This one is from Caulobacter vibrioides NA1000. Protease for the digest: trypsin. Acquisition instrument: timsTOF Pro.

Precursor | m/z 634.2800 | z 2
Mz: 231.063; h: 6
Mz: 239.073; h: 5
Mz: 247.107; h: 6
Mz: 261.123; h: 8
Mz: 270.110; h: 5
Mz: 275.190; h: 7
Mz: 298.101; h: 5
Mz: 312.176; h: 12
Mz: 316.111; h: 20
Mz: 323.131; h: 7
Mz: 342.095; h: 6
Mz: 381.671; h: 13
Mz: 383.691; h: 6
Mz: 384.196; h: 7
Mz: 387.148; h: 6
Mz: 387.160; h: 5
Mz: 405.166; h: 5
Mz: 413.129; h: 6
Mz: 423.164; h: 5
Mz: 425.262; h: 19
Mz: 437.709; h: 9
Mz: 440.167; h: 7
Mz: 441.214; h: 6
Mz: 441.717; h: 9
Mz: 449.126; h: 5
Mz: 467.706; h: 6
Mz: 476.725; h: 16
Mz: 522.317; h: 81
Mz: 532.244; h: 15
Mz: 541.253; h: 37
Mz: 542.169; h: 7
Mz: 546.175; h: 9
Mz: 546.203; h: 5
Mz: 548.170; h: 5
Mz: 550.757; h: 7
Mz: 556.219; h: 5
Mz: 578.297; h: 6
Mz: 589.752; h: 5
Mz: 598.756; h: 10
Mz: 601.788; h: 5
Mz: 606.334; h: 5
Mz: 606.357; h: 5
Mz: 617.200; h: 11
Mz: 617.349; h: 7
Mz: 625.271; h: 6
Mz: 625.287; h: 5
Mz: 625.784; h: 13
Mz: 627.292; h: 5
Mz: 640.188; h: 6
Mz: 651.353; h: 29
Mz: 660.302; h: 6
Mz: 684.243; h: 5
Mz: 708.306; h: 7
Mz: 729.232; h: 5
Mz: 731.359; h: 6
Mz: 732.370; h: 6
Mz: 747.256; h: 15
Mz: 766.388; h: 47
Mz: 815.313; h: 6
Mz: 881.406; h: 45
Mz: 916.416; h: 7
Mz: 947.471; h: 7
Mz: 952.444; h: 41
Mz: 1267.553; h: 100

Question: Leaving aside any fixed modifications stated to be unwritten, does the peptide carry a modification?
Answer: No modification to report.

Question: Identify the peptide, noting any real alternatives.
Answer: ADEADDEPLHR 0.99

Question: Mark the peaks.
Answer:
298.101,b3-H2O
312.176,y2
316.111,b3
383.691,y6^2
387.148,b4
425.262,y3
441.214,y7^2
476.725,y8^2
522.317,y4
532.244,y9-H2O^2
541.253,y9^2
589.752,y10-H2O^2
598.756,y10^2
617.200,b6
625.271,prec-H2O^2
651.353,y5
766.388,y6
881.406,y7
952.444,y8
1267.553,prec

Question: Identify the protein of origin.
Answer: Uncharacterized protein (CCNA_01520, A0A0H3C9L7), residues 81 to 91.